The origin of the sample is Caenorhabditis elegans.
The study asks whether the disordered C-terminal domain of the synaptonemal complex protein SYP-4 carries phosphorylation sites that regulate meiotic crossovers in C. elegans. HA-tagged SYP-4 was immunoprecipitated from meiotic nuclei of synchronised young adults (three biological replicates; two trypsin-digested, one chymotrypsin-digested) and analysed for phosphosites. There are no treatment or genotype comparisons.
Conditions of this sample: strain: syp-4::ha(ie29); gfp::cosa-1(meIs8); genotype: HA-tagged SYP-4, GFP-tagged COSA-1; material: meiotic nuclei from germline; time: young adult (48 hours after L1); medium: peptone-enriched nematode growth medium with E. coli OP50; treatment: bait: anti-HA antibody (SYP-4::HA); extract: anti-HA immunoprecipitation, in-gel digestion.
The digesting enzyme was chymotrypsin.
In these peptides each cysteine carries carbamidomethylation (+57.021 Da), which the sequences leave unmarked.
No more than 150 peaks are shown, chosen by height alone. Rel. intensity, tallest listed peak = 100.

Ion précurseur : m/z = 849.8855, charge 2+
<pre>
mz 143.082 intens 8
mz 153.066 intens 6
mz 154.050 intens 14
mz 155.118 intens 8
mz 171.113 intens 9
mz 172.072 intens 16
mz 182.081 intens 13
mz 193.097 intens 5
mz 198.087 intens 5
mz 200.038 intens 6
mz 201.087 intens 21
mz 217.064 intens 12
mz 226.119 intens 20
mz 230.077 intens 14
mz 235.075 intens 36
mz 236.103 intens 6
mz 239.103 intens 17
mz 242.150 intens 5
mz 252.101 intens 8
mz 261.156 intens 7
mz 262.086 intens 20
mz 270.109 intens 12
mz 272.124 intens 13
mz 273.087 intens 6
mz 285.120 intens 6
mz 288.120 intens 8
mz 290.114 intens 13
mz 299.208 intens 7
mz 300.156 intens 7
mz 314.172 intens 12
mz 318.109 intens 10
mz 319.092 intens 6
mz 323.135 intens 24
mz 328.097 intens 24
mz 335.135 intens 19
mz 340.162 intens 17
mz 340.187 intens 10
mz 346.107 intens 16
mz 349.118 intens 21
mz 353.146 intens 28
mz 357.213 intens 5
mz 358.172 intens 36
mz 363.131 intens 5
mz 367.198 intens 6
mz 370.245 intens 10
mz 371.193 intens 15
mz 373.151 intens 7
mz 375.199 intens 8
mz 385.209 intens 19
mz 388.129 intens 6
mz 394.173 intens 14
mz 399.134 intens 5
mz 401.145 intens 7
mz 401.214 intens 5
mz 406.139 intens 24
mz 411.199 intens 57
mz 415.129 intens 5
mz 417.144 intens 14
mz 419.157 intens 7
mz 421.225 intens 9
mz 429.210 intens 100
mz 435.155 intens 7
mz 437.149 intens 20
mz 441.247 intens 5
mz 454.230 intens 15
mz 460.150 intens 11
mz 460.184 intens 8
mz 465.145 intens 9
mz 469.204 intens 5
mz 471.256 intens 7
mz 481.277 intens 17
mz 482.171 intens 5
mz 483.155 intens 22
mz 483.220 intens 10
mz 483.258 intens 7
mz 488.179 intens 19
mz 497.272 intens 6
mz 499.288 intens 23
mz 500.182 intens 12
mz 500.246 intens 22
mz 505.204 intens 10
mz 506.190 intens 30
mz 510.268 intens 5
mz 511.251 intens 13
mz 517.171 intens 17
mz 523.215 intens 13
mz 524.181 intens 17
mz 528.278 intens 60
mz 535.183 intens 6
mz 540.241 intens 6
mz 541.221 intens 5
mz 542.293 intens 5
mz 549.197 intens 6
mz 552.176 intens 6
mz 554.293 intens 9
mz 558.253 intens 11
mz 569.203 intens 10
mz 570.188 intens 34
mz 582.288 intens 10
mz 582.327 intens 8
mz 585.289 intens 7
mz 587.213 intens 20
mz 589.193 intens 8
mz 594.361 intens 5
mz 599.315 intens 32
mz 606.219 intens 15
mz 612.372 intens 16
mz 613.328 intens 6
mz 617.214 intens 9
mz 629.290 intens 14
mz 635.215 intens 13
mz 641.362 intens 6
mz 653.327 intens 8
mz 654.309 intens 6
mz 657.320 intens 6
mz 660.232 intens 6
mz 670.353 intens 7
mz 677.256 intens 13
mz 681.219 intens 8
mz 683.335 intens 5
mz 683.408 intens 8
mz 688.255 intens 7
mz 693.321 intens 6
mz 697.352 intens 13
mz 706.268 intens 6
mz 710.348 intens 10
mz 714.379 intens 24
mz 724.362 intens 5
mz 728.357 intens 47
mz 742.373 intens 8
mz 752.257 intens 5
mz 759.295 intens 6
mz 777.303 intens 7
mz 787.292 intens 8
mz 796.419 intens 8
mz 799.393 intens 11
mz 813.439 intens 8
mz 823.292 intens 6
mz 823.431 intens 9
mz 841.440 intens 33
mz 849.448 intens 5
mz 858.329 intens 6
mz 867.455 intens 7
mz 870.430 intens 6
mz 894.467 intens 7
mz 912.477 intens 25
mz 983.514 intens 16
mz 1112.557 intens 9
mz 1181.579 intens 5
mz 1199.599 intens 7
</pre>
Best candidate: DNKAVAEIAAESM[+15.9949]NGY [0.99]
Modified residues: oxidation on M13
Elemental formula: C70H111N19O28S
Explained intensity: 53%
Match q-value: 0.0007
Species: Caenorhabditis elegans
Precursor neutral mass: 1697.756 Da
Interpreted peaks:
ion	m/z
b4	429.21
b5	528.28
b4-H2O	411.20
b7	728.36
int(SM[+15.9949])	235.08
b3	358.17
y5-NH3	570.19
b8	841.44
b6	599.32
y3	353.15
b9	912.48
int(SM[+15.9949]NG)	406.14
y4-NH3	483.16
int(SM[+15.9949]N)	349.12
int(AE)	201.09
int(M[+15.9949]N)	262.09
y5	587.21
y3-H2O	335.14
int(AEIA)	385.21
b3-H2O	340.16
y2	239.10
b10	983.51
int(NG)	172.07
int(AVAE)	371.19
b2	230.08
y1	182.08
int(AAE)	272.12
y5-CH4SO	523.22
b5-NH3	511.25
y4	500.18
int(SM[+15.9949]-H2O)	217.06
int(AEI)	314.17
int(AES-H2O)	270.11
b6-NH3	582.29
int(KAVA)	370.25
y5-H2O	569.20
b7-H2O	710.35
b11	1112.56
b8-H2O	823.43
b8^2	421.23
int(AV)	171.11
int(AA)	143.08
y7	787.29
int(AES)	288.12
int(VAE)	300.16
b12	1199.60
b10-H2O^2	483.26
int(KAV)	299.21
b9-H2O	894.47
int(AESM[+15.9949])	435.16
y8	858.33
b12-H2O	1181.58
y4-H2O	482.17
int(AVA)	242.15
b5-H2O	510.27
a4	401.21